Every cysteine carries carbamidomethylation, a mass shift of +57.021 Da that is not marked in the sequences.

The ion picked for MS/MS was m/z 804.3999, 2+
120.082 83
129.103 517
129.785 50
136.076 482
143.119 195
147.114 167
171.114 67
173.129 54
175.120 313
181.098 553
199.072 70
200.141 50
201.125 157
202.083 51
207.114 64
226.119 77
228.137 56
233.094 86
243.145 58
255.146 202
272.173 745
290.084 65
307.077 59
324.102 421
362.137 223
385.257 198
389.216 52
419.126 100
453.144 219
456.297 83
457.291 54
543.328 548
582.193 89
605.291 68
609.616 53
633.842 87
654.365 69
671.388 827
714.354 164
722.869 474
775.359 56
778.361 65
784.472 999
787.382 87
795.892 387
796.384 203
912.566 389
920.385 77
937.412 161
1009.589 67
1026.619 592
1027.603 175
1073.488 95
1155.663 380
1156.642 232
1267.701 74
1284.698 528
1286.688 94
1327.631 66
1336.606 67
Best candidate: YCEENKLQSALPR
Match confidence: confident
Modified residues: only the fixed ones; Theoretical neutral mass: 1606.7773 Da; Precursor error: +4.9 ppm; Intensity explained: 68%; Protein match: Obg-like ATPase 1 (YchF1, Q9SA73); Position in protein: 281-293; Taxon: Arabidopsis thaliana; Measured neutral mass: 1606.785 Da; Order not fixed by the main ion series: none
Assignments: 136.076 (imm Y), 175.120 (y1), 243.145 (internal-NK), 255.146 (y2-NH3), 272.173 (y2), 290.084 (internal-CE), 324.102 (b2), 385.257 (y3), 419.126 (internal-CEE), 453.144 (b3), 456.297 (y4), 543.328 (y5), 582.193 (b4), 633.842 (y11-H2O^2), 654.365 (y6-NH3), 671.388 (y6), 714.354 (y12-NH3^2), 722.869 (y12^2), 784.472 (y7), 795.892 (precursor-NH3^2), 912.566 (y8), 920.385 (b7-NH3), 937.412 (b7), 1009.589 (y9-NH3), 1026.619 (y9), 1155.663 (y10), 1284.698 (y11)

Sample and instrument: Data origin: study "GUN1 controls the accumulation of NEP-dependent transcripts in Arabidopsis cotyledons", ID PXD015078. Source organism: Arabidopsis thaliana. Experimental condition: strain: Col-0; genotype: wild type; material: seedlings (cotyledons); treatment: lincomycin; time: 6 days after sowing; extract: soluble protein fraction. Protein cleavage by trypsin. Note that the instrument was Q Exactive.